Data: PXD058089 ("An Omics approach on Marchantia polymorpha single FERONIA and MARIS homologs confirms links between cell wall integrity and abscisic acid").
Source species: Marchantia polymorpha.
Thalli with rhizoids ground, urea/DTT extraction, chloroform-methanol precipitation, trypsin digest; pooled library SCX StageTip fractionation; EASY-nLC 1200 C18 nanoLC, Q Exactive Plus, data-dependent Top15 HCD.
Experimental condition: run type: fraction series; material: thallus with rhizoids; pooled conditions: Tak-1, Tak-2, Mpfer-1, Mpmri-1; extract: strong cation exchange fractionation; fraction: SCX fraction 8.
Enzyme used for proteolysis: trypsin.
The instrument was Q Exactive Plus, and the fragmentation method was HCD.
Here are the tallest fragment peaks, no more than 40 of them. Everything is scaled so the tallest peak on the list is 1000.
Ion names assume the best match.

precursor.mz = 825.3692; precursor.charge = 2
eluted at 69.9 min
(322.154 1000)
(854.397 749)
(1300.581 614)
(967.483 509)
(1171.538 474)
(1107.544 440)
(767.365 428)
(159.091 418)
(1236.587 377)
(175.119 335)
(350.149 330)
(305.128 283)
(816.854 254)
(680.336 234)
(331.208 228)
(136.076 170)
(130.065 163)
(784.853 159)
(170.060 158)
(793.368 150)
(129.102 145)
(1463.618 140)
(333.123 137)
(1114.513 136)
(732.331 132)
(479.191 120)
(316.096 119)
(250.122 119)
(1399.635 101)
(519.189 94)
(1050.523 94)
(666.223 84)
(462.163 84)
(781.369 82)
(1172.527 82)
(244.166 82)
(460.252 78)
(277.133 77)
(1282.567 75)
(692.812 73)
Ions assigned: imm. Y 136.076, imm. W 159.091, y1 175.119, a2 322.154, y3 331.208, b2 350.149, y4 460.252, b3 479.191, y6 680.336, y13++ 732.331, y7 767.365, precursor-CH4SO++ 793.368, precursor-NH3++ 816.854, y8 854.397, y9 967.483, y10-CH4SO 1050.523, y11-CH4SO 1107.544, y10 1114.513, y11 1171.538, y12-CH4SO 1236.587, y12-H2O 1282.567, y12 1300.581
Best candidate: WYEGM[Oxidation]LSSGYEGVR
Conf.: near certain
Modifications: oxidation on M5
Monoisotopic mass: 1648.7192 Da
Intensity explained: 77%
Bonds covered: 11 of 13
From protein: magnesium chelatase (AXG93_2210s1010, A0A176VWT1)
Organism: Marchantia polymorpha
Neutral mass: 1648.724 Da
Residues the ladder does not order: G9-Y10, G12-V13